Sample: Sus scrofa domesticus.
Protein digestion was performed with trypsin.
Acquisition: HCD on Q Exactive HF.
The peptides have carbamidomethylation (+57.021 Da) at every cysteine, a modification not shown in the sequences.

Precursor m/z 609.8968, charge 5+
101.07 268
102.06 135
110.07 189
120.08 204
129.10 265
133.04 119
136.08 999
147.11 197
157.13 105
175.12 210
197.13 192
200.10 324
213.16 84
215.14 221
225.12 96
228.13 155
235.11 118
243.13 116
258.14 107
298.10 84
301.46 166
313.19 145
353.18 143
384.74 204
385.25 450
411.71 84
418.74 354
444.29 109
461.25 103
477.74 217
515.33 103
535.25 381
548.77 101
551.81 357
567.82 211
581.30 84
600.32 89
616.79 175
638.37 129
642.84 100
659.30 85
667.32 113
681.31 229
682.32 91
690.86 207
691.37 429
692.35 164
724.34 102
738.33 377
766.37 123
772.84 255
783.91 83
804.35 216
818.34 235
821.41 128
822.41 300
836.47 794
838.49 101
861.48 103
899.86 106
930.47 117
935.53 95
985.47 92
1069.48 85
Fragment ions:
175.12	y1
444.29	y4
515.33	y5
836.47	y8
418.74	y8²⁺
935.53	y9
567.82	y11²⁺
477.74	b8²⁺
1069.48	b9
535.25	b9²⁺
616.79	b10²⁺
681.31	b11²⁺
738.33	b12²⁺
818.34	b13²⁺
899.86	b14²⁺
822.41	b7-NH3
411.71	b7-NH3²⁺
197.13	PV internal
200.10	AQ internal
228.13	QV internal
313.19	LAQ internal
101.07	Imm-Q
102.06	Imm-E
110.07	Imm-H
133.04	Imm-C(cam)
136.08	Imm-Y
Suggested sequence: DNTRRPVDDYENCYLAQVPSHAVVAR, probability 0.99
Modified residues: only the fixed ones
Molecular formula: C129H201N41O43S
Cleavages seen: 13 of 25
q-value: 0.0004
Neutral mass: 3044.448 Da